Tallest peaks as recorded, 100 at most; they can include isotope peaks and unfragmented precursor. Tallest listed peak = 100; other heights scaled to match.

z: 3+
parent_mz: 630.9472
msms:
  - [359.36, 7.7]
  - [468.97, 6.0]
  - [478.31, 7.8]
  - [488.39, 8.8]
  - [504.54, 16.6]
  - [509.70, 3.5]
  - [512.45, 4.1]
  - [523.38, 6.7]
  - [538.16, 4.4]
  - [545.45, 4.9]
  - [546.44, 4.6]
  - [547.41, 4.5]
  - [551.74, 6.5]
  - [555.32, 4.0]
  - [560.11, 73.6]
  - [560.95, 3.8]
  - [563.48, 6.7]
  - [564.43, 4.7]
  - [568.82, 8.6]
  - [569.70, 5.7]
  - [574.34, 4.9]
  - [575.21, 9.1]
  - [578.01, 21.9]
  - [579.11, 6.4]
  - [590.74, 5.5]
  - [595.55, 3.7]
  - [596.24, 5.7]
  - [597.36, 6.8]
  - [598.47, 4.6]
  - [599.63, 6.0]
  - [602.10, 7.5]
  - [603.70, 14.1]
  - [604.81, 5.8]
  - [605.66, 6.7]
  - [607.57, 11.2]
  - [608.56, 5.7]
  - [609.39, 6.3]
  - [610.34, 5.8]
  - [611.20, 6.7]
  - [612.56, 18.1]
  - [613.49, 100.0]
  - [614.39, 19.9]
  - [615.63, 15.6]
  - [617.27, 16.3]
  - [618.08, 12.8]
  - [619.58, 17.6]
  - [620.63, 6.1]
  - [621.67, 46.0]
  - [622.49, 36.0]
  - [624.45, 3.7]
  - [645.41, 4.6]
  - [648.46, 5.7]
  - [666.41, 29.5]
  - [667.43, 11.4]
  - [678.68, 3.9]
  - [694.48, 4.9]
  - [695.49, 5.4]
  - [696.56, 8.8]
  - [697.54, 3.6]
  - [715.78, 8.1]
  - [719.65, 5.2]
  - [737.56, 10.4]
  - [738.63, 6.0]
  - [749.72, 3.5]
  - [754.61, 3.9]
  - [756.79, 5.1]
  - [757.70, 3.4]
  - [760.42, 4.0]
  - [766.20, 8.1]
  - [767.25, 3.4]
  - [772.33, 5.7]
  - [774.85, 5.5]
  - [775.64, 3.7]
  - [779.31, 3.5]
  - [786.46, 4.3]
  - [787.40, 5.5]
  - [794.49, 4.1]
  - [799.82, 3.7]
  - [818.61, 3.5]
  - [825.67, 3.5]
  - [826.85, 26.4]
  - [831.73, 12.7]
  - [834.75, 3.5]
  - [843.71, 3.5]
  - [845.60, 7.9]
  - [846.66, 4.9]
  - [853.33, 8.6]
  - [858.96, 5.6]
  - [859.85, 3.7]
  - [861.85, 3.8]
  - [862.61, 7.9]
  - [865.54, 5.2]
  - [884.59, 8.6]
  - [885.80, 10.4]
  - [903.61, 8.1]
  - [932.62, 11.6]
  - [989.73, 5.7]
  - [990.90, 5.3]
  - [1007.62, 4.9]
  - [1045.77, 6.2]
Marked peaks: 666.41 y6 | 737.56 y7 | 884.59 y8 | 560.11 y10²⁺ | 826.85 y14²⁺ | 523.38 b4 | 504.54 b8²⁺ | 578.01 b9²⁺ | 613.49 b10²⁺ | 715.78 b12²⁺ | 766.20 b13²⁺ | 568.82 b9-H2O²⁺ | 667.43 y6 M+1 | 738.63 y7 M+1
Ranking:
1. THHFSYYAFAGM[Oxidation]TGER | 99%
Modified residues: oxidation on M12 | Calculated mass: 1889.8155 Da | Intensity explained: 35% | Precursor neutral mass: 1889.820 Da

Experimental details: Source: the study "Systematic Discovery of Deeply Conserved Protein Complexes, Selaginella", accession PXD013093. The specimen is from Selaginella moellendorffii. Sample conditions: run type: fraction series; material: green tissue; extract: native protein extract, size exclusion chromatography; fraction: SEC fraction 05. Digestion of the proteins employed trypsin. Spectra from Orbitrap Fusion Lumos. Fragment m/z values are accurate only to about 0.5.